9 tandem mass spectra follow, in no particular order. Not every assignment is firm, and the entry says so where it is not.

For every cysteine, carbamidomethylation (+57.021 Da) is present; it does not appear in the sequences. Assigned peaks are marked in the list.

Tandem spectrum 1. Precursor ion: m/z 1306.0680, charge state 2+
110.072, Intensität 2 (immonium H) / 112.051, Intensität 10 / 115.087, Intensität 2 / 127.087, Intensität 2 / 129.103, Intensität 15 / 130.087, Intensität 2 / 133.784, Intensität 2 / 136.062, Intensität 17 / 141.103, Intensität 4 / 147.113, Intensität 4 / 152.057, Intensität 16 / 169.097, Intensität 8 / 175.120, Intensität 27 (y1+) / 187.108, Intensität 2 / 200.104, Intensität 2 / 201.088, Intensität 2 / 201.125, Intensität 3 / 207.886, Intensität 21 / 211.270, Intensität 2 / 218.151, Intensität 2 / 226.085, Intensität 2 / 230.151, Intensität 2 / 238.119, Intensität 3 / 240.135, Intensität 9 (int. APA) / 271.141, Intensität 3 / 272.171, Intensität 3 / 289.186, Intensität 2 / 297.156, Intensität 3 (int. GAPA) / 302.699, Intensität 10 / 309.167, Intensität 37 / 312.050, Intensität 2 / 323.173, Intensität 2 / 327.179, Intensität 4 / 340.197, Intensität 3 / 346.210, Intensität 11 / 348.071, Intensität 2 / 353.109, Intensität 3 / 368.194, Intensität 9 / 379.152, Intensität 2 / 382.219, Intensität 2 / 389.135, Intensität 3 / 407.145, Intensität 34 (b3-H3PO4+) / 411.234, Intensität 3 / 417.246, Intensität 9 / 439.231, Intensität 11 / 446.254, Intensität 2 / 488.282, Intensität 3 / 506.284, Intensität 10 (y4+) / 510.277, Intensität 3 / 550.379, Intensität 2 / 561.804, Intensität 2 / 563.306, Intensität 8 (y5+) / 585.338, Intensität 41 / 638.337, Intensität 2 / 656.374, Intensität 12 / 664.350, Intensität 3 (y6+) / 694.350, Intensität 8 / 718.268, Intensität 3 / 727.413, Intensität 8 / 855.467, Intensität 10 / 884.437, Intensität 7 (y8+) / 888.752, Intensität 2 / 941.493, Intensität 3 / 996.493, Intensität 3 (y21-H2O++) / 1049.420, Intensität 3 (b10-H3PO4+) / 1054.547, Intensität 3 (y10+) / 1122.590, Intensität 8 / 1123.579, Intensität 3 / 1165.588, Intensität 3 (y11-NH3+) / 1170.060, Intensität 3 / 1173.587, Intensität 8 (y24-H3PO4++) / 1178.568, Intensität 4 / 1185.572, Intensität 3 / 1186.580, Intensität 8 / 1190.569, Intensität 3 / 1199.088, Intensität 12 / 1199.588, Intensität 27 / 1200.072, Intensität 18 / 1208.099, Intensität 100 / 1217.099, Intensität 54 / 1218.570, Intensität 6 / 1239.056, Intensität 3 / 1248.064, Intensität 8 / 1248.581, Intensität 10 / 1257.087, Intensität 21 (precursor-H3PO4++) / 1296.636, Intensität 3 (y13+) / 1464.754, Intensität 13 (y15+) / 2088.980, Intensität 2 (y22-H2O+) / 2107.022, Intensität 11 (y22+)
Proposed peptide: S(+79.97)RT(+79.97)PMTGQGAPAGGQGIGYTGPPHR
ID confidence: fairly high, 85%
Alternatives: something unlisted (very low, 15%)
Modifications: phosphorylation on S1 and phosphorylation on T3 | Explained intensity: 22% | Backbone bonds with an ion: 9 of 24 | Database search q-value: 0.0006 | Neutral mass: 2610.121 Da

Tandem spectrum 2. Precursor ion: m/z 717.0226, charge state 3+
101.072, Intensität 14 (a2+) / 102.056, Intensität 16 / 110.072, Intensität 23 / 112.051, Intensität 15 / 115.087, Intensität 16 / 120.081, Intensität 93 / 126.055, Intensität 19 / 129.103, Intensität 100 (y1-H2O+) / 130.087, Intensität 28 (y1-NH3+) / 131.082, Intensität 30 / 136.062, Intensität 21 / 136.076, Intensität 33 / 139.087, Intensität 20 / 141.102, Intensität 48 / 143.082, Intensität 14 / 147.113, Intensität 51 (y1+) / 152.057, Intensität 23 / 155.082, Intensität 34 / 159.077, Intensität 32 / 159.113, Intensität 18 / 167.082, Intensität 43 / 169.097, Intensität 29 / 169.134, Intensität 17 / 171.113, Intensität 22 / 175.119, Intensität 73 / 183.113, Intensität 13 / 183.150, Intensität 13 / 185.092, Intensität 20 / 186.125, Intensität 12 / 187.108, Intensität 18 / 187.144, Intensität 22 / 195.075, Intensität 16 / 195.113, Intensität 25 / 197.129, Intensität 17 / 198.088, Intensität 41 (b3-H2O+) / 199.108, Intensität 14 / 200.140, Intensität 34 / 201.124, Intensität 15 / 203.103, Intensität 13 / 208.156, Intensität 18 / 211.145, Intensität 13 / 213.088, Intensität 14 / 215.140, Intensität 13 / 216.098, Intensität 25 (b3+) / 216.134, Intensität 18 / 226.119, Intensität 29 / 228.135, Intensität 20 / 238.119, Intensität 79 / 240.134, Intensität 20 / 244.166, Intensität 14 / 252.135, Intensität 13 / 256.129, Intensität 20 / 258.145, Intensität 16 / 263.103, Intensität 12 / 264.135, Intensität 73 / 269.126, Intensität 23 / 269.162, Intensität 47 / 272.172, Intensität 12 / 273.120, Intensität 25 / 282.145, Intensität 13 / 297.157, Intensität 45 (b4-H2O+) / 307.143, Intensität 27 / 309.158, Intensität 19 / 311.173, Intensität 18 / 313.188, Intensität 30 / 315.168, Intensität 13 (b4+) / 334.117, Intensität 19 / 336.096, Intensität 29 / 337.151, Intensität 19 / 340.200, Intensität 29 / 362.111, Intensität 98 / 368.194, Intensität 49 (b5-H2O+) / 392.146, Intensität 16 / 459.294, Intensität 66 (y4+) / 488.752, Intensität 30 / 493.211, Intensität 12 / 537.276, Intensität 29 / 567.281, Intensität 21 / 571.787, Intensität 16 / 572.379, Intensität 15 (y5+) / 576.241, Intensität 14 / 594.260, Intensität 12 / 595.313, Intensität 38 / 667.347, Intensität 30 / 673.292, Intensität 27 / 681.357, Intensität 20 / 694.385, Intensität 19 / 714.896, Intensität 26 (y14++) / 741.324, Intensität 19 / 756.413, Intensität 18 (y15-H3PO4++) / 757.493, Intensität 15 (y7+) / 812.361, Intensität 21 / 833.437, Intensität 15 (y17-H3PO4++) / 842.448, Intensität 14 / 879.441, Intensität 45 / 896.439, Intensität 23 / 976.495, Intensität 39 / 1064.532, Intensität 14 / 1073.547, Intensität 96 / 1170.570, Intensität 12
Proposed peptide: AGSVAPGT(+79.97)PTTADADGKLPSKK
ID confidence: medium, 75%
Alternatives: AGS(+79.97)VAPGTPTTADADGKLPSKK (very low, 5%); something unlisted (very low, 20%)
The site of the modification is ambiguous.
Neutral mass: 2148.046 Da

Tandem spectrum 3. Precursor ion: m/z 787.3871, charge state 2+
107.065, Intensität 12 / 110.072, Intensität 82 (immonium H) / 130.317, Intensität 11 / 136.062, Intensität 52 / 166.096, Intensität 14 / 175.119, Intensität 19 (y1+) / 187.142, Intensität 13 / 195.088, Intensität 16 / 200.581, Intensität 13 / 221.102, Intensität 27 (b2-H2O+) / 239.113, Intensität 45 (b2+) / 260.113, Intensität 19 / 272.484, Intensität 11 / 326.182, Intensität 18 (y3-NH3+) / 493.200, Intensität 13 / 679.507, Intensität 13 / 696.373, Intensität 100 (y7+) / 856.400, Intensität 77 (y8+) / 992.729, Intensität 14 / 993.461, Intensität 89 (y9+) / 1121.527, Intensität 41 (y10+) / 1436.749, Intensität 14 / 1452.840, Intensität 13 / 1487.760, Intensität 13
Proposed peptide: HTTIQHCPANAPAR
ID confidence: fairly high, 90%
Modifications: only the fixed ones | Explained intensity: 67% | Backbone bonds with an ion: 6 of 13 | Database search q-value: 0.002 | Neutral mass: 1572.760 Da

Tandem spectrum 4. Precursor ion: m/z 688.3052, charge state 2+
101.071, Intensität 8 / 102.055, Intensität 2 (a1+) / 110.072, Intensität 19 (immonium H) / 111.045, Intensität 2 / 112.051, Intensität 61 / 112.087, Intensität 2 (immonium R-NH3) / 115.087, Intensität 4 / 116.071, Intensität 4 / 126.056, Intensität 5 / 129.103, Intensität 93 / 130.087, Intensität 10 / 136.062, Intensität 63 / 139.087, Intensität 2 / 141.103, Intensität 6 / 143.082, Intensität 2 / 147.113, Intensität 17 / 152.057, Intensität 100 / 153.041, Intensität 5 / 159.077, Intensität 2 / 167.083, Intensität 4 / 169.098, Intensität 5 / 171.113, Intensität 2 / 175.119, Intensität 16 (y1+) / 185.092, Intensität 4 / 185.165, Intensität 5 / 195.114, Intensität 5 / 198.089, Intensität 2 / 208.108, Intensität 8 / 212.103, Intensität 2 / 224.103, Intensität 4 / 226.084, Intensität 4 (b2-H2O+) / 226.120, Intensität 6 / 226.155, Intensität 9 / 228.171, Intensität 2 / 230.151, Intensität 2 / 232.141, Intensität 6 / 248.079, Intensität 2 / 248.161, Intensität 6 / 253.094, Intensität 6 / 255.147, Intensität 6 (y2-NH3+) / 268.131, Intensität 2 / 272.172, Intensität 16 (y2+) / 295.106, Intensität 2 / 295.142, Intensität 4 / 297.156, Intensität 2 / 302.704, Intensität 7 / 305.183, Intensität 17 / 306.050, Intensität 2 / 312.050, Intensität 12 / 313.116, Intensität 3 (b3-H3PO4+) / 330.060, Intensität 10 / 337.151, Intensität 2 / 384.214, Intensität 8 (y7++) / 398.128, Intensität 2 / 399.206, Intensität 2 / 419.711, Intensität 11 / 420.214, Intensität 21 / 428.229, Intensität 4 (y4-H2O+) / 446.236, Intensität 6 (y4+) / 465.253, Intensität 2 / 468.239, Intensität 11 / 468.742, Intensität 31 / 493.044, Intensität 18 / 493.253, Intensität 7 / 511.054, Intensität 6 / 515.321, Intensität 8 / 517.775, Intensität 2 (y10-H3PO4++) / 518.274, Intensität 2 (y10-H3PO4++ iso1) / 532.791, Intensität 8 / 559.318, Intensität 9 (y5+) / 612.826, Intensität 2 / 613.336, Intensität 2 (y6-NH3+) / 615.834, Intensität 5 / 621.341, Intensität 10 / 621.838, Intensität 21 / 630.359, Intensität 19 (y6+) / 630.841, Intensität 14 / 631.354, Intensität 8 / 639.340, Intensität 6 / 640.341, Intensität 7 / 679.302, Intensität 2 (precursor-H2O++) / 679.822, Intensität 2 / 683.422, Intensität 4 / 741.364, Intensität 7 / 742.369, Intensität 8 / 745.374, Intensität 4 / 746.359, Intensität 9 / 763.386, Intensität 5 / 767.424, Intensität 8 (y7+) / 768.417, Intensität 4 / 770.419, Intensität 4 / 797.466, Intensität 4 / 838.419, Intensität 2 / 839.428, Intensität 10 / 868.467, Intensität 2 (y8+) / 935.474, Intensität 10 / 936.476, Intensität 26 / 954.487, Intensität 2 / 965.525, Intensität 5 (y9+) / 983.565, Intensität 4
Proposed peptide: ENS(+79.97)PTHALSSPR
ID confidence: fairly high, 90%
Modifications: phosphorylation on S3 | Explained intensity: 14% | Backbone bonds with an ion: 8 of 11 | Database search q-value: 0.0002 | Neutral mass: 1374.596 Da

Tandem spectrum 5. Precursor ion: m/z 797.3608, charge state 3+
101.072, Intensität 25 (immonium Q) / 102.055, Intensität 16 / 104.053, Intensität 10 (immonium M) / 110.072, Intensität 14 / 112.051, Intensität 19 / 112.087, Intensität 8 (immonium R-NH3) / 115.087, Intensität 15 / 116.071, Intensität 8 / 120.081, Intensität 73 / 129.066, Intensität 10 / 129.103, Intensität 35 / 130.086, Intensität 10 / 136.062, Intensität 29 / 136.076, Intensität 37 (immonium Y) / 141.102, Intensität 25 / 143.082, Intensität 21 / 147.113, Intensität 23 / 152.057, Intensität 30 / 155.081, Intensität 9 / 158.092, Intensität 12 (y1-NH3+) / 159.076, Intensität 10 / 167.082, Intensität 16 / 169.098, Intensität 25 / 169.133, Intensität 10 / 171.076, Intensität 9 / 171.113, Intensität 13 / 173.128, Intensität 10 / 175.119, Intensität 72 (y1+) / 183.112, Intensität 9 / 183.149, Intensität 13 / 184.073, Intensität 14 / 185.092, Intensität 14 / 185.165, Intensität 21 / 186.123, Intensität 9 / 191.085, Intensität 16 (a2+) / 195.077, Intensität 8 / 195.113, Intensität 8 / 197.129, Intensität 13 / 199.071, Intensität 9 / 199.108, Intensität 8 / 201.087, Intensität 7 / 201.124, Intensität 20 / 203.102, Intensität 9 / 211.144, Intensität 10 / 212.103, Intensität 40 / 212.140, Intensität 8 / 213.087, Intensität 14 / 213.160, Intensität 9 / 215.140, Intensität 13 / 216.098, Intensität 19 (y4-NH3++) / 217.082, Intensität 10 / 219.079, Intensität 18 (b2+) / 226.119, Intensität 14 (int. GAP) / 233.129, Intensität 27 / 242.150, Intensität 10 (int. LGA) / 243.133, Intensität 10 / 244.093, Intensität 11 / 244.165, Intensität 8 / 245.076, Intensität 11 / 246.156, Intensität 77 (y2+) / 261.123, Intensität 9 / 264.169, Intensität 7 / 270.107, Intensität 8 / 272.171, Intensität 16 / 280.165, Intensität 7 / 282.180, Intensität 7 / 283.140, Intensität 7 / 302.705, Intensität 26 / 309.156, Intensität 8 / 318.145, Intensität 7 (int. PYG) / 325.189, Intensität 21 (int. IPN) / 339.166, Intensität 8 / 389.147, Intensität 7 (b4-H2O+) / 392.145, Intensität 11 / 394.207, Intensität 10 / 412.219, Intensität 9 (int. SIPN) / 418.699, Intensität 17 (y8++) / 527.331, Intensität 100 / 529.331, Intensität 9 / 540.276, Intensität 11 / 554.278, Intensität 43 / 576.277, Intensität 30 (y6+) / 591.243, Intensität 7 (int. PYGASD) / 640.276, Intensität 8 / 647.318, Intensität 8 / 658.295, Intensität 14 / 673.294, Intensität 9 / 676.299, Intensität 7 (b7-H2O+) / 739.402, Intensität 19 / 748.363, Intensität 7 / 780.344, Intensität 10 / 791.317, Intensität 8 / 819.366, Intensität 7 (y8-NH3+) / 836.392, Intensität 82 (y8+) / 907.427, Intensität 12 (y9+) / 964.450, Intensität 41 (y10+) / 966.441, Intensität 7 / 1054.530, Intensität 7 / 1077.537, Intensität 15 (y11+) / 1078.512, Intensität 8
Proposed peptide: SMSTSSIPNIS(+79.97)QLGAPYGASDAR
ID confidence: very low, 25%
Alternatives: SMSTSS(+79.97)IPNISQLGAPYGASDAR (very low, 20%); SMS(+79.97)TSSIPNISQLGAPYGASDAR (very low, 15%); SMSTS(+79.97)SIPNISQLGAPYGASDAR (very low, 15%); something unlisted (very low, 25%)
The site of the modification is ambiguous.
Neutral mass: 2389.061 Da

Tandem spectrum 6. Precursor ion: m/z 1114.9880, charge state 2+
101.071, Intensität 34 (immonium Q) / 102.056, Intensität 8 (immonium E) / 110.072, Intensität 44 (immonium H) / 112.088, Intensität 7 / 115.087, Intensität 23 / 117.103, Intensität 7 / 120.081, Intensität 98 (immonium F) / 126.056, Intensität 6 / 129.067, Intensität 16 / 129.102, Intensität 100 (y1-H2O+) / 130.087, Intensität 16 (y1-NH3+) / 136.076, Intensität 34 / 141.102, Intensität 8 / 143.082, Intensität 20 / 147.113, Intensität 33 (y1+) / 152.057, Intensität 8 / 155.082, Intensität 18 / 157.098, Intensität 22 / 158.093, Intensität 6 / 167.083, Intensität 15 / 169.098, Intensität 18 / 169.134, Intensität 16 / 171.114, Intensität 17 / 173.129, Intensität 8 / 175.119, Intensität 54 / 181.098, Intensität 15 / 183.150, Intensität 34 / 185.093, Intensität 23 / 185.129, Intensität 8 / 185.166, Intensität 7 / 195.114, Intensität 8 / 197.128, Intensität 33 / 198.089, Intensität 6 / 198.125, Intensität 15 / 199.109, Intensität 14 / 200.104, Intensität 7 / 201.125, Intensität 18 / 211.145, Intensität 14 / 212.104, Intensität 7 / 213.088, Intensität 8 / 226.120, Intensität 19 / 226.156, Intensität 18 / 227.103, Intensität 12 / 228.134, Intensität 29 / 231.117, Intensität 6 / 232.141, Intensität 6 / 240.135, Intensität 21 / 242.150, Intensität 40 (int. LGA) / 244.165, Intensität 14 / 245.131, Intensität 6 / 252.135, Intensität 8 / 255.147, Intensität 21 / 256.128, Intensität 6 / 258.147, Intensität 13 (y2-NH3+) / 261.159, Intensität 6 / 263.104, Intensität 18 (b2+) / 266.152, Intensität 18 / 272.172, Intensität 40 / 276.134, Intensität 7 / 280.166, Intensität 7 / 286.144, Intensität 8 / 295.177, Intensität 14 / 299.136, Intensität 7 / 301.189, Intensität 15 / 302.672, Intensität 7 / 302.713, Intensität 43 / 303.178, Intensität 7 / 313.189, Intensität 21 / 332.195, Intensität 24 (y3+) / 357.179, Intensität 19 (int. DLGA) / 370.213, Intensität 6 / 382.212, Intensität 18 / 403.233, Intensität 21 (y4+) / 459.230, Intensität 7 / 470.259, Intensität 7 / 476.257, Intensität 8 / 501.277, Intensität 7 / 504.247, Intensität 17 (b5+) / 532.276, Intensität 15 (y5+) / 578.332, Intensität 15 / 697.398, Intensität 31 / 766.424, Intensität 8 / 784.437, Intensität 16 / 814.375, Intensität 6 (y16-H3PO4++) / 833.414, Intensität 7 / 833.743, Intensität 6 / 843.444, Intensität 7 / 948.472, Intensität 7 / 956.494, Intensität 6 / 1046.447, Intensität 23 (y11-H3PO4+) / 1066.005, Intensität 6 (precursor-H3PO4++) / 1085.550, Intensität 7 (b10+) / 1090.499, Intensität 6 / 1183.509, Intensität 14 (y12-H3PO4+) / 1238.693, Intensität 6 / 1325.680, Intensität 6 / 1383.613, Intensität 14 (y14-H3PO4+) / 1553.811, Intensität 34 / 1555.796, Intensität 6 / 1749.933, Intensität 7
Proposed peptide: FDLGALMSLHGES(+79.97)GSDEAGQK
ID confidence: low, 50%
Alternatives: FDLGALMSLHGESGS(+79.97)DEAGQK (low, 40%)
The site of the modification is ambiguous.
Neutral mass: 2227.961 Da

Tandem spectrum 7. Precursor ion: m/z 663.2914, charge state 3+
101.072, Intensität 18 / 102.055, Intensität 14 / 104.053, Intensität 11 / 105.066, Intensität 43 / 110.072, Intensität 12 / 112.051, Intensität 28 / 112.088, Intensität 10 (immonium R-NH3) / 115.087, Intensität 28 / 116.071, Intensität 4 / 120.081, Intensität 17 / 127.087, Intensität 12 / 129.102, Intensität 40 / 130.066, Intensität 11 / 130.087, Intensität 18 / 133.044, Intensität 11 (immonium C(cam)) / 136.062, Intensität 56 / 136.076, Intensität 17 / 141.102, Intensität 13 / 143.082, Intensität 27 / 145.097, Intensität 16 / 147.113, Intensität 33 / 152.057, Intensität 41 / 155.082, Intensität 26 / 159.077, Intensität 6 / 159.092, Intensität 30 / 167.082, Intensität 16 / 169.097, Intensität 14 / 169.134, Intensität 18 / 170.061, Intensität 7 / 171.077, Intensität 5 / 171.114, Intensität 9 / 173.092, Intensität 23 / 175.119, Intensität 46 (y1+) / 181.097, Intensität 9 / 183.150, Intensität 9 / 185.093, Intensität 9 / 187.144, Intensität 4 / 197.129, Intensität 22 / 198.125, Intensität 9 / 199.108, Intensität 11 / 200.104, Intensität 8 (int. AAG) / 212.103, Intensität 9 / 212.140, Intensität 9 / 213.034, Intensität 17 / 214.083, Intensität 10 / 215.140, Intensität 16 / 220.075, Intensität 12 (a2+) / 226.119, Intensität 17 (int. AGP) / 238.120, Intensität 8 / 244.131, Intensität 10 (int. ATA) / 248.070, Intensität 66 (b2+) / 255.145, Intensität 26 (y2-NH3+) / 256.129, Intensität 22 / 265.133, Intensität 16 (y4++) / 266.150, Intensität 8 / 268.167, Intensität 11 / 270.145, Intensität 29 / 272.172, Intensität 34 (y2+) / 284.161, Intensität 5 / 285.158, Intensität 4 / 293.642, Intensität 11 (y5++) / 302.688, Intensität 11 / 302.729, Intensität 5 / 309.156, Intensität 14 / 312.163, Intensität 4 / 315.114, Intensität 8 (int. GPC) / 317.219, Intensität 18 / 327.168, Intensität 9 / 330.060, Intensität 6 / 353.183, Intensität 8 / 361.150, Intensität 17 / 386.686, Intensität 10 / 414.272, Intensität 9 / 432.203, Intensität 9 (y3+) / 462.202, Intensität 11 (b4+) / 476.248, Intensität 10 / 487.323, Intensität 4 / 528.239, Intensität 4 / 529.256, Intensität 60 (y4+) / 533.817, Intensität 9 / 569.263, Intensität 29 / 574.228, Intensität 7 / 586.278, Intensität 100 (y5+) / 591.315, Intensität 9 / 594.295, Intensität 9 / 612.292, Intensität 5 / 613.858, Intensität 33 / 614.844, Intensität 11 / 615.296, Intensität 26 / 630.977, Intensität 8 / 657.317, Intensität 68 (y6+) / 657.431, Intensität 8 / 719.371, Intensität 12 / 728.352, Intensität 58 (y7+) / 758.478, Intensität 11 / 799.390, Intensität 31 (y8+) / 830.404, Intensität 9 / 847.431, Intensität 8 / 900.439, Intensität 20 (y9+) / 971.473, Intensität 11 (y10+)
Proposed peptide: SCLTSSS(+79.97)ITATAAAGPCPR
ID confidence: very low, 30%
Alternatives: SCLTS(+79.97)SSITATAAAGPCPR (very low, 25%); SCLTSS(+79.97)SITATAAAGPCPR (very low, 20%); SCLTSSSIT(+79.97)ATAAAGPCPR (very low, 20%)
The site of the modification is ambiguous.
Neutral mass: 1986.852 Da

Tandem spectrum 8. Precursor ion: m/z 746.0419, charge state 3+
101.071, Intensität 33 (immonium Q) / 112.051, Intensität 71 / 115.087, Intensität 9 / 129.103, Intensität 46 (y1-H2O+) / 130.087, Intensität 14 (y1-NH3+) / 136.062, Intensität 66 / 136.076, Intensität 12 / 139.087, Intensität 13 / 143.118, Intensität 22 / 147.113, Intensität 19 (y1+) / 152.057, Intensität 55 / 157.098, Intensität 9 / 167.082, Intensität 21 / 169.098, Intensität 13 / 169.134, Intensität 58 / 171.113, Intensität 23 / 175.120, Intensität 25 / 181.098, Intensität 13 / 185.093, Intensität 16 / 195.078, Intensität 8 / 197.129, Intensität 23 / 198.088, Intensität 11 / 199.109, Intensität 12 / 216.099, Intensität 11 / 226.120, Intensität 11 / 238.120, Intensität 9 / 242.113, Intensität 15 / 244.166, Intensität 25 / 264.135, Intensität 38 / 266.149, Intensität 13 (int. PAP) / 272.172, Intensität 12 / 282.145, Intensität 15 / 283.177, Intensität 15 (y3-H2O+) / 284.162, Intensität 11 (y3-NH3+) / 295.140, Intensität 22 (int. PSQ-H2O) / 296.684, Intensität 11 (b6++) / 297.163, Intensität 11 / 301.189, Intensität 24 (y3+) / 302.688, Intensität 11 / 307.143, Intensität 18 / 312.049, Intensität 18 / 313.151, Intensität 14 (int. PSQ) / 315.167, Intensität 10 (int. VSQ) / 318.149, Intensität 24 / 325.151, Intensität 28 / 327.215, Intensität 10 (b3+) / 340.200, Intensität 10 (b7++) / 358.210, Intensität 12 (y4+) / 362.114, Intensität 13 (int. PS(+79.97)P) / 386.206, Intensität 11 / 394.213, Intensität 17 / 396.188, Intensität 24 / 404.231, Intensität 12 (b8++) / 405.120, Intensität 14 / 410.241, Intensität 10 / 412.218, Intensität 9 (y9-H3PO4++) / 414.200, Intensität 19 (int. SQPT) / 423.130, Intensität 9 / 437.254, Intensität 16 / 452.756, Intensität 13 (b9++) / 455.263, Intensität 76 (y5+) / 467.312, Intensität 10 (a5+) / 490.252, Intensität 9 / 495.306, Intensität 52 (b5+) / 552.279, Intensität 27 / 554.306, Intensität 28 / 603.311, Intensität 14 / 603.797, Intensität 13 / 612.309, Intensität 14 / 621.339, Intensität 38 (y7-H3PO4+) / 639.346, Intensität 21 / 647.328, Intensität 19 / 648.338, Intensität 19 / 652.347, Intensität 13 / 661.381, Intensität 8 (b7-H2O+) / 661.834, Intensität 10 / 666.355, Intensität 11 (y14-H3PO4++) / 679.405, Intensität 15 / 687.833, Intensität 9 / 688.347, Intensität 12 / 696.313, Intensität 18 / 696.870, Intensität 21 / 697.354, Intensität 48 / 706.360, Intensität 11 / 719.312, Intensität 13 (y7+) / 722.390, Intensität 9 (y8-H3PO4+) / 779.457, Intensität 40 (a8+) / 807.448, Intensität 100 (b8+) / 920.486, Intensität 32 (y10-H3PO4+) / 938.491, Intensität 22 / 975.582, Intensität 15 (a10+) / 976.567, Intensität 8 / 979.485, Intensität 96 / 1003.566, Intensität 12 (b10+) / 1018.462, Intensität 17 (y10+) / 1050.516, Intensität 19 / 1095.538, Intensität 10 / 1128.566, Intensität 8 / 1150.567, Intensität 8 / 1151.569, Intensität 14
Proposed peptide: GRLPAPSQPVSQPTTPS(+79.97)PGPGK
ID confidence: medium, 70%
Alternatives: GRLPAPSQPVSQPTT(+79.97)PSPGPGK (very low, 20%)
The site of the modification is ambiguous.
Neutral mass: 2235.104 Da

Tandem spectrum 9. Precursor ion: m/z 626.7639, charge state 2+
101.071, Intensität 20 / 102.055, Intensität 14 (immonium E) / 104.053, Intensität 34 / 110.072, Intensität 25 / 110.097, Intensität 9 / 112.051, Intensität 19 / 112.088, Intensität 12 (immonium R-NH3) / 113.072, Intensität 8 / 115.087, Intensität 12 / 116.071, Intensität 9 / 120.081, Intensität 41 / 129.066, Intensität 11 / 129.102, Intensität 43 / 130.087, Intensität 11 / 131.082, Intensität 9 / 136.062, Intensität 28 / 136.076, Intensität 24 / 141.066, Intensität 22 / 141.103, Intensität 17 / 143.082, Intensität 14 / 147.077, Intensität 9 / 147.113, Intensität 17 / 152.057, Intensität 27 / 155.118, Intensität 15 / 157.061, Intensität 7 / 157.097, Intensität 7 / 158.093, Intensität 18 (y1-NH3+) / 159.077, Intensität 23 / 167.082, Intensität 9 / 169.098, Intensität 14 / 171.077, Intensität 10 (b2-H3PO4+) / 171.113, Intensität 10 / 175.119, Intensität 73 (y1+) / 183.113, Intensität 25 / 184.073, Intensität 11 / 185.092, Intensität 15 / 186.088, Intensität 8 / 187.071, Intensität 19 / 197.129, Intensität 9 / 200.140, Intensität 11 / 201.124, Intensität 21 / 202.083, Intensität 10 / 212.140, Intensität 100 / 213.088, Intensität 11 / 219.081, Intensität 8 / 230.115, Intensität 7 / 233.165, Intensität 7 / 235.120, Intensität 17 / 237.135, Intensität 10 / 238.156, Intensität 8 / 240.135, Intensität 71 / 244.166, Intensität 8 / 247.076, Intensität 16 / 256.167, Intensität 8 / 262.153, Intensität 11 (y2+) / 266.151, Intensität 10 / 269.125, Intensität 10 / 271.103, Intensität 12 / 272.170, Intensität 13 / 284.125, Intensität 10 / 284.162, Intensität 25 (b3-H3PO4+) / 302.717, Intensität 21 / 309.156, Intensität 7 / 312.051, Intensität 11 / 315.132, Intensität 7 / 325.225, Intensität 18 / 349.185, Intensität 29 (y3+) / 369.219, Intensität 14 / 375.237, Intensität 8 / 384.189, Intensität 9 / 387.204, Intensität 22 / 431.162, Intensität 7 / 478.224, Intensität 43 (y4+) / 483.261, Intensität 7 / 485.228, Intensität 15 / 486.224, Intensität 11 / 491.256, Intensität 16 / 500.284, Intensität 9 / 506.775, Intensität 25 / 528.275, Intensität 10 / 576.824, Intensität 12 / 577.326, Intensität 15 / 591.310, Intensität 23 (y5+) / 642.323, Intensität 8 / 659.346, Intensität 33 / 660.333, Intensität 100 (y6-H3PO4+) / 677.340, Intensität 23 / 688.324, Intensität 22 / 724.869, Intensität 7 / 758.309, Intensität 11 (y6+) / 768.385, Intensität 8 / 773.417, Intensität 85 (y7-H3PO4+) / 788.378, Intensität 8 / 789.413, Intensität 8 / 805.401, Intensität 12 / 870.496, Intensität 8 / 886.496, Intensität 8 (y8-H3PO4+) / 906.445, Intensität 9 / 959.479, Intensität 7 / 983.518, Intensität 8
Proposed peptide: TS(+79.97)LIS(+79.97)IESSR
ID confidence: medium, 80%
Alternatives: T(+79.97)SLIS(+79.97)IESSR (very low, 15%)
The site of the modification is ambiguous.
Neutral mass: 1251.513 Da

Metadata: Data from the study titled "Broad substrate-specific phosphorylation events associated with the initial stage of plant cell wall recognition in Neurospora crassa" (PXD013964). Sample species: Neurospora crassa. Proteins were proteolysed with trypsin. Measured on Q Exactive.